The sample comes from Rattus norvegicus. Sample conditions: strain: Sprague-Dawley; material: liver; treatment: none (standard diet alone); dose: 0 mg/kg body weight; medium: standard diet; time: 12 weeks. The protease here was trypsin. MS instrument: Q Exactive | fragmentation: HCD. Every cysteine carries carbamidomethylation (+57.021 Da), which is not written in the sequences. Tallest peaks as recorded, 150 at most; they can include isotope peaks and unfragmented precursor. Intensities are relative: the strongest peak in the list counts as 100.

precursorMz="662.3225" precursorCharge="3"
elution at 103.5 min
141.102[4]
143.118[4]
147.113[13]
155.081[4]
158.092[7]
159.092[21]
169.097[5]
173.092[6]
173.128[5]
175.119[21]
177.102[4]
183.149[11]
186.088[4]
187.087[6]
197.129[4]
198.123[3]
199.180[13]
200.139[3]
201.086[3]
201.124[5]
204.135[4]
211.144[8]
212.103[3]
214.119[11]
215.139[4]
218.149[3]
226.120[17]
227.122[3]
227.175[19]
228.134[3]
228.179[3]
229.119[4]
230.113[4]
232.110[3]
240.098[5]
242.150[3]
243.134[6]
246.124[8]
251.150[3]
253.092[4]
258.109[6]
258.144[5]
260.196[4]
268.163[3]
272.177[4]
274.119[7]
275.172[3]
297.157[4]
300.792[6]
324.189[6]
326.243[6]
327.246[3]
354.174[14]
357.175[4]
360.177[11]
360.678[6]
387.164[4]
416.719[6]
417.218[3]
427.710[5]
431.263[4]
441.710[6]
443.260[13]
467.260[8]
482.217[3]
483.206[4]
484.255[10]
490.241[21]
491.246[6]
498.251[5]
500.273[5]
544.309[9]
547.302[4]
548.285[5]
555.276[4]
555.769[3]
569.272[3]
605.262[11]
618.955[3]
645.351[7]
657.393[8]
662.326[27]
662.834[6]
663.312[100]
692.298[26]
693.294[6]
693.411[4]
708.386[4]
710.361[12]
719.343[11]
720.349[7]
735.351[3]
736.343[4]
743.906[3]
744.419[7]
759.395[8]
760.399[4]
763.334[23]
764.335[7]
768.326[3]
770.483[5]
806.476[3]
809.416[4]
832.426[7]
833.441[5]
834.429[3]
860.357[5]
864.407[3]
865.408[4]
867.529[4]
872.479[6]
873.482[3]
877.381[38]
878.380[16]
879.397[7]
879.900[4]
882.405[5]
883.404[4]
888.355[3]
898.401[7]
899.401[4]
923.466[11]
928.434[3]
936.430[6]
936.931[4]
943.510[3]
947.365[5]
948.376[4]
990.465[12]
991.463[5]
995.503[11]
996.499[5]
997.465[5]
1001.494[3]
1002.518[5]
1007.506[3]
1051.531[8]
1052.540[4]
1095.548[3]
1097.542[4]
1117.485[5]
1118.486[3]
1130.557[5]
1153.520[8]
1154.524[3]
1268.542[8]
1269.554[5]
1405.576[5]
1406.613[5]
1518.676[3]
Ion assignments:
y1 175.119
y3 490.241
y4 605.262
y5 692.298
y6 763.334
y7 877.381
y8 990.465
y9 1153.520
y10 1268.542
y12 1518.676
y15++ 936.430
b2 211.144
b4 467.260
b7 832.426
b7++ 416.719
b8 995.503
b8++ 498.251
y1-NH3 158.092
y7-NH3 860.357
y14-NH3++ 879.397
a2 183.149
int. PQQ 354.174
int. PQQIHD 719.343
immonium W 159.092
b7++ 13C 417.218
y3 13C 491.246
int. PQQIHD 13C 720.349
y6 13C 764.335
y7 13C 878.380
y14-NH3++ 13C 879.900
y15++ 13C 936.931
y8 13C 991.463
b8 13C 996.499
y9 13C 1154.524
y10 13C 1269.554
Interpretation: LPQQIHDYLNASDWER, confident, 99%
Mods: none
Calculated mass: 1983.9439 Da
Mass error: +0.9 ppm
Bonds covered: 12 of 15
Measured neutral mass: 1983.946 Da